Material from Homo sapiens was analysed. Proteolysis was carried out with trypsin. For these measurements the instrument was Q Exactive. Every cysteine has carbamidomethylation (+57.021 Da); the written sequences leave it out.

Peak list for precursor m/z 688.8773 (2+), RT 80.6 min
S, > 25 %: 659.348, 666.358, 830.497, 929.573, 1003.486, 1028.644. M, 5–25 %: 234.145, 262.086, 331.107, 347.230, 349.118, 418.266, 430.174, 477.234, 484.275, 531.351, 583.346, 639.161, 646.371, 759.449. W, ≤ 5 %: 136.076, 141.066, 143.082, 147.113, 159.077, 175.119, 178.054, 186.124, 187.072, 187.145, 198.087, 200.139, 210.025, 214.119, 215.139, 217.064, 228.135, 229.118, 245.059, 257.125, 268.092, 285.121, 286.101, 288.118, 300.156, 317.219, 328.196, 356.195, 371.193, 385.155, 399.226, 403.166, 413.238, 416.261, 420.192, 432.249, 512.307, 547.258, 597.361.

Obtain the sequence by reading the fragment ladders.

Precursor at m/z 688.8773 and 2+, hence neutral mass 1375.740 Da.

The y series is read from the C-terminus and starts from water plus a proton (19.018):
y1 147.113: +128.095 = K
y2 234.145: +87.032 = S
y3 347.230: +113.085 = L/I
y4 418.266: +71.036 = A
y5 531.351: +113.085 = L/I
y6 646.371: +115.020 = D
y8 830.497: +184.126 = a gap (could be A + L/I, in either order)
y9 929.573: +99.076 = V
y10 1028.644: +99.071 = V
Taking the last y ion from MH+ leaves 348.10 = a stretch that the mass alone does not identify

With a proton (1.007) as the starting point, the b ladder from the N-terminus reads:
b2 262.086: +261.079 = a gap (could be C(+57.02) + T, or M(+15.99) + N, in either order)
b3 349.118: +87.032 = S
b5 547.258: +198.140 = a gap consistent with V + V

Result: [gap 261.079]SVV[gap 184.126]DLALSK, incomplete where a mass is shown. Each L may be isoleucine.

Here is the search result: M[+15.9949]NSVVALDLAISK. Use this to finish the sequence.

- M[+15.9949]N: calculated 261.078, observed 261.079
- AL: calculated 184.121, observed 184.126
The peptide's calculated mass is 1375.738 Da.

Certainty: 0.99
Peaks accounted for: 929.573 y9 | 830.497 y8 | 1028.644 y10 | 262.086 b2 | 531.351 y5 | 349.118 b3 | 331.107 b3-18 | 418.266 y4 | 430.174 b4-18 | 646.371 y6 | 347.230 y3 | 234.145 y2 | 413.238 internal ALDL | 245.059 b2-17 | 300.156 internal ALD | 399.226 internal VALD | 547.258 b5 | 198.087 b2-64 | 147.113 y1 | 229.118 internal LD | 285.121 b3-64